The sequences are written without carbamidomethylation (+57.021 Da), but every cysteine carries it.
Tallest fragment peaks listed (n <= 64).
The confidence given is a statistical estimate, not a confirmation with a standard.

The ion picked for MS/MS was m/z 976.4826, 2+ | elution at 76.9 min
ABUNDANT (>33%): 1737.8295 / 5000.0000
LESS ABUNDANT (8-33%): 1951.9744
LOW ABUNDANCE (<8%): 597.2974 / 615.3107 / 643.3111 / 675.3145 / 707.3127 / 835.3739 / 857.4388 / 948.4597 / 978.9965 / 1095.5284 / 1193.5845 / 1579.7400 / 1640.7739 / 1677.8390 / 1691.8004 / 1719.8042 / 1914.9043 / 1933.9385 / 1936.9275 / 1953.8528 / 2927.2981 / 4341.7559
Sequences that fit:
1. TLPPDSFVFLQGGASEMR - probable, 90%
Modifications: none; Monoisotopic mass: 1950.9509 Da; Backbone bonds with an ion: 6 of 17; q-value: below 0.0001; Neutral mass: 1950.951 Da; Order taken from the database: T1-L2, P4-V8, G12-R18
Peaks accounted for: 1737.8295 y16 | 707.3127 y7 | 1095.5284 y10 | 835.3739 y8 | 948.4597 y9 | 643.3111 int(PPDSFV) | 1719.8042 y16-18 | 857.4388 b8 | 1640.7739 y15

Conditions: Sample from Adineta vaga. The sample: material: whole animal soluble protein extract. Protease for the digest: trypsin. The spectra were recorded on timsTOF Pro.